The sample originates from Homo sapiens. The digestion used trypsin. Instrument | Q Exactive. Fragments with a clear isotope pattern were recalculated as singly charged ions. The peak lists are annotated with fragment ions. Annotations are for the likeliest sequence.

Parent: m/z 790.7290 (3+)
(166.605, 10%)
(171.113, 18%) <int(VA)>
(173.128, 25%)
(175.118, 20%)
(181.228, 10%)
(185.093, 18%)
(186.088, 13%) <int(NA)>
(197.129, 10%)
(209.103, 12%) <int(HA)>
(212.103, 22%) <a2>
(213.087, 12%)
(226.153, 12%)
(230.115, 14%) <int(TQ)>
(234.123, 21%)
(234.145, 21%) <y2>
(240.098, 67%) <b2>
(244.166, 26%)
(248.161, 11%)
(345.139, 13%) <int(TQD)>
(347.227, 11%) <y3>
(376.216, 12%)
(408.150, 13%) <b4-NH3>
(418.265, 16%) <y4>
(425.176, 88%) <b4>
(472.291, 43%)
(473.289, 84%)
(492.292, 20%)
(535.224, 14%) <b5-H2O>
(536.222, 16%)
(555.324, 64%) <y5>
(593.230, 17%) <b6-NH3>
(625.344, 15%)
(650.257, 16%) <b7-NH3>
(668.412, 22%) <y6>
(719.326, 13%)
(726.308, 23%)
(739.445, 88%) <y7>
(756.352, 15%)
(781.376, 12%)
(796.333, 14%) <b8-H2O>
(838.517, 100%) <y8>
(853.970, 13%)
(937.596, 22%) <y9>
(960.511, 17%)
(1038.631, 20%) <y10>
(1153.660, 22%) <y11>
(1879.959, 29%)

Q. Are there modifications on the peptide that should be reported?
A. Yes. To be listed: cyclisation to pyroglutamate on the N-terminus.

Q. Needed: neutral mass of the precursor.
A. It comes to 2369.165 Da, via (m/z − 1.00728) × 3.

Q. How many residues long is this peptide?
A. The peptide is 23 residues long.

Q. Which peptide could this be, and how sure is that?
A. (pyro)-QQNAQGGFSSTQDTVVALHALSK
Conf.: confident, 99%

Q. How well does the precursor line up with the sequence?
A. Calculated m/z: 790.7277; error: +1.7 ppm.

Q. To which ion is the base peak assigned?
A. mz=838.517; ion=y8; description=the last 8 residues (VALHALSK), charge 1+

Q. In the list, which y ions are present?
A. y2, y3, y4, y5, y6, y7, y8, y9, y10 and y11.